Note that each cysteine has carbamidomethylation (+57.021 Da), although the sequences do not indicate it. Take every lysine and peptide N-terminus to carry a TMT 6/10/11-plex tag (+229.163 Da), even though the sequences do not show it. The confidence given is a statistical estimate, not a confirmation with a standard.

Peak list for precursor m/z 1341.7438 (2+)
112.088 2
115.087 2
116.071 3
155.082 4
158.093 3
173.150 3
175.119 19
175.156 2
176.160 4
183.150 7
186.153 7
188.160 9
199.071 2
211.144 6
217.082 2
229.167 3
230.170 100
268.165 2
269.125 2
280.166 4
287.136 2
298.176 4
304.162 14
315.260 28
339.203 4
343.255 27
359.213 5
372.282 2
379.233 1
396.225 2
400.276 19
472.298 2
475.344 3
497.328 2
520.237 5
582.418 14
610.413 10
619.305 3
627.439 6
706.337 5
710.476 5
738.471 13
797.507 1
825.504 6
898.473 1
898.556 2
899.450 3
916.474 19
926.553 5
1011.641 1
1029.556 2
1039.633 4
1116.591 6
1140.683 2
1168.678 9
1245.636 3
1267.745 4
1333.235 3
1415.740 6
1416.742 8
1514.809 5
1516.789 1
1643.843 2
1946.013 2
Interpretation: IGPLQSTLEVGLESLPLSVSEER (secure)
Elemental formula: C115[13C]4H201N28[15N]O40
Theoretical neutral mass: 2681.4690 Da
Error: +1.5 ppm
Matched intensity: 88%
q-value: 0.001
Protein match: Ubiquitin-protein ligase E3C (Ube3c, Q80U95)
Residues: 659-681
Organism: Mus musculus
Residues the ladder does not order: G11-L12, P16-L17, S20-E21
Peak identities:
112.088: imm(R-NH3)
155.082: int. GP
158.093: y1-NH3
175.119: y1
183.150: int. PL-CO
199.071: int. ES-H2O
211.144: int. PL
217.082: int. ES
230.170: tag ion
268.165: int. GPL
280.166: int. SLP-H2O
287.136: y2-NH3
298.176: int. SLP
304.162: y2
315.260: a1
339.203: int. PLQ
343.255: b1
372.282: a2
396.225: int. GPLQ
400.276: b2
497.328: b3
520.237: y4
582.418: a4
610.413: b4
619.305: y5
706.337: y6
710.476: a5
738.471: b5
797.507: a6
825.504: b6
898.556: a7
899.450: y8-NH3
916.474: y8
926.553: b7
1011.641: a8
1029.556: y9
1039.633: b8
1116.591: y10
1140.683: a9
1168.678: b9
1245.636: y11
1267.745: b10
1333.235: p-NH3²⁺
1415.740: y13
1416.742: y13 iso1
1514.809: y14
1643.843: y15

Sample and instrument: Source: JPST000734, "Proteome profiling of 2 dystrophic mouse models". The biological source of the sample is Mus musculus. Recorded for this sample: strain: C57BL/6 background; material: tibialis anterior muscle; health: mixed: healthy and Duchenne muscular dystrophy models; multiplexed genotypes: wild type, mdx, mdx52 (3 mice each); fraction: IEF fraction 26. Protease for the digest: trypsin. Mass spectrometer Q Exactive, fragmentation HCD.